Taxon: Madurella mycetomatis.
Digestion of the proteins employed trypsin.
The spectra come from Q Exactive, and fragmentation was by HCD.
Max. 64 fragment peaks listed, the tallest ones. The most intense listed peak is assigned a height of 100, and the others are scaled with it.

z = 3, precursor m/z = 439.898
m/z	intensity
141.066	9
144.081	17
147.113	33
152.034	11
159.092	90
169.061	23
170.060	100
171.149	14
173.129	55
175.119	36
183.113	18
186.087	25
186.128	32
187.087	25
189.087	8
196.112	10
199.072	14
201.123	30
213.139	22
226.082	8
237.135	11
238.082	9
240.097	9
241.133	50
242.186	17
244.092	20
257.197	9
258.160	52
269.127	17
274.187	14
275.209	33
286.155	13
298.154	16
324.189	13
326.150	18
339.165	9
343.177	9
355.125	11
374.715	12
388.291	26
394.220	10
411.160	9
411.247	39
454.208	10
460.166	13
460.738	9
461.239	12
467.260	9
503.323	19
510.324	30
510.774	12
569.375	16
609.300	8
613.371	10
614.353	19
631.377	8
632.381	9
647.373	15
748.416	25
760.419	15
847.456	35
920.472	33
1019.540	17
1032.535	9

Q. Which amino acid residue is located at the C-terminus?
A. Lysine (K).

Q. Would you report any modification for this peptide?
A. No modification to report.

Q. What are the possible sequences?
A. WVGQSEQDLKK, high, 99%

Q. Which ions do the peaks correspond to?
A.
y1	147.11
y2	275.21
y3	388.29
y4	503.32
y5	631.38
y6	760.42
y7	847.46
y9	1032.54
b2	286.16
b3	343.18
y2-H2O	257.20
y5-H2O	613.37
y5-NH3	614.35
b4-NH3	454.21
a2	258.16
int SEQD	460.17
immonium W	159.09

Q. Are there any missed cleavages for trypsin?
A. No cut occurred after K10, so the count is 1.